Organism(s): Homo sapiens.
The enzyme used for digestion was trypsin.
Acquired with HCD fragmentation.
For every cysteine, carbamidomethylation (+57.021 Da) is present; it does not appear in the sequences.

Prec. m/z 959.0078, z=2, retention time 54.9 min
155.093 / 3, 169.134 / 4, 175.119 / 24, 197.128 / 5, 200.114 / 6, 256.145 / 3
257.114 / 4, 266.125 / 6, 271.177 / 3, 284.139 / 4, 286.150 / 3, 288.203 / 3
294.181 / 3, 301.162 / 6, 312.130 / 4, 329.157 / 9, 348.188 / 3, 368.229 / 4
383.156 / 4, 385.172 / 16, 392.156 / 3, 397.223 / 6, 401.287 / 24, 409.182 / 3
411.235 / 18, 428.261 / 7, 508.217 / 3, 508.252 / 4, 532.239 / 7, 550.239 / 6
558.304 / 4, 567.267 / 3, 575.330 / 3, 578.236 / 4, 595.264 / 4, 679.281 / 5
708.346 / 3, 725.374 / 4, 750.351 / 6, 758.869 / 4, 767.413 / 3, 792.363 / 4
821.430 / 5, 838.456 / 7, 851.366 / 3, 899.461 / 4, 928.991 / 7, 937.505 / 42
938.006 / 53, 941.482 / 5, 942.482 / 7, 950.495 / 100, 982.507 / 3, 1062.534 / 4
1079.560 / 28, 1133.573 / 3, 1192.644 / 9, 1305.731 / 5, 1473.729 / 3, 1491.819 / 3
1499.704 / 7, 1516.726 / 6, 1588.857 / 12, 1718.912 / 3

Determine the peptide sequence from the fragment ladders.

Precursor: m/z 959.0078; charge: 2+; neutral mass: 1916.001 Da.

y ladder, starting at 19.018 for water plus a proton, read from the C-terminus:
y1 175.119: +156.101 = R
y2 288.203: +113.084 = L/I
y3 401.287: +113.084 = L/I
y ion 767.413: +366.126 = residues left unassigned
y ion 982.507: +215.094 = possibly N + T, or Q + S (order not shown)
y ion 1079.560: +97.053 = P
y ion 1192.644: +113.084 = L/I
y ion 1305.731: +113.087 = L/I
y ion 1491.819: +186.088 = W
y ion 1588.857: +97.038 = P
Step from the final y ion to the whole peptide (MH+): 328.15 = residues left unassigned

b ions in order from the N-terminus, measured from a proton (1.007):
b ion 200.114: +199.107 = possibly A + Q (order not shown)
b ion 329.157: +129.043 = E
b ion 725.374: +396.217 = residues left unassigned
b ion 838.456: +113.082 = L/I
b ion 1516.726: +678.270 = residues left unassigned
MH+ minus water minus the last b ion: 382.27 = residues left unassigned

These singly charged ions give only part of the sequence: (199.107 Da)EPWLLP(215.094 Da)(366.126 Da)LLR. L is written for L/I.

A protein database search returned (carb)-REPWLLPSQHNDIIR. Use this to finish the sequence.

(carb)-R weighs 199.107, for the gap of 199.107.
SQ weighs 215.091, for the gap of 215.094.
HND weighs 366.129, for the gap of 366.126.
Peptide mass: 1916.002 Da (calculated).

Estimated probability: 0.99
Annotated peaks: 175.119: y1, 200.114: b1, 256.145: internal PW-CO, 266.125: internal QH, 271.177: y2-NH3, 284.139: internal PW, 288.203: y2, 301.162: a2, 312.130: b2-NH3, 329.157: b2, 397.223: internal PWL, 401.287: y3, 409.182: b3-NH3, 595.264: b4-NH3, 679.281: internal PSQHND, 708.346: b5-NH3, 725.374: b5, 750.351: b12-NH3++, 758.869: b12++, 767.413: y6, 821.430: b6-NH3, 838.456: b6, 950.495: parent-NH3++, 982.507: y8, 1062.534: y9-NH3, 1079.560: y9, 1133.573: b9-NH3, 1192.644: y10, 1305.731: y11, 1491.819: y12, 1499.704: b12-NH3, 1516.726: b12, 1588.857: y13